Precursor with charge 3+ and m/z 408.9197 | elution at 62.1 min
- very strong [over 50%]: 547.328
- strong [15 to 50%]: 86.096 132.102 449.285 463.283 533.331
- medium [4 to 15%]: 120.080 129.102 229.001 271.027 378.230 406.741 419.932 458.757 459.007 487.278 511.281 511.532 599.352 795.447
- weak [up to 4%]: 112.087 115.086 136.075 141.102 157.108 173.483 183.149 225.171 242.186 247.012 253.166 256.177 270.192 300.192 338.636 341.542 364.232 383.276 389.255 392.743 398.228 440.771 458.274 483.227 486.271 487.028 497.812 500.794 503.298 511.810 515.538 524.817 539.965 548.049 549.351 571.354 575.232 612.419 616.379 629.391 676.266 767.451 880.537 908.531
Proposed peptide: RLISERGLPAL [99%]
Modified residues: none
Formula: C54H97N17O15
Mass error: +1.8 ppm
Intensity explained: 55%
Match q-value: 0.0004
Species: Homo sapiens
Observed mass: 1223.737 Da
Order not shown by the fragments: R1-L2, S4-E5
Fragment annotation: [(86.096, "immonium L/I"), (112.087, "immonium R-17"), (132.102, "y_1"), (253.166, "b_2-17"), (270.192, "b_2"), (300.192, "y_3"), (378.230, "b_6^2"), (383.276, "b_3"), (398.228, "b_7-17^2"), (406.741, "b_7^2"), (463.283, "b_8^2"), (486.271, "int. ISER"), (503.298, "b_9-17^2"), (511.810, "b_9^2"), (547.328, "b_10^2"), (571.354, "a_5"), (599.352, "b_5"), (795.447, "b_7-17"), (908.531, "b_8-17")]

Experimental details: The sample under study is from Homo sapiens. Experimental condition: run type: fraction series; strain: SK-N-MC expressing HLA-A*02:01; material: cells; health: Ewing sarcoma; treatment: interferon gamma; dose: 100 IU/mL; time: 24 h; extract: HLA class I peptides (bb7.2 immunoprecipitation); fraction: 3. There was no protease digestion in this experiment. Instrument used: Orbitrap Fusion. Fragmentation used: HCD.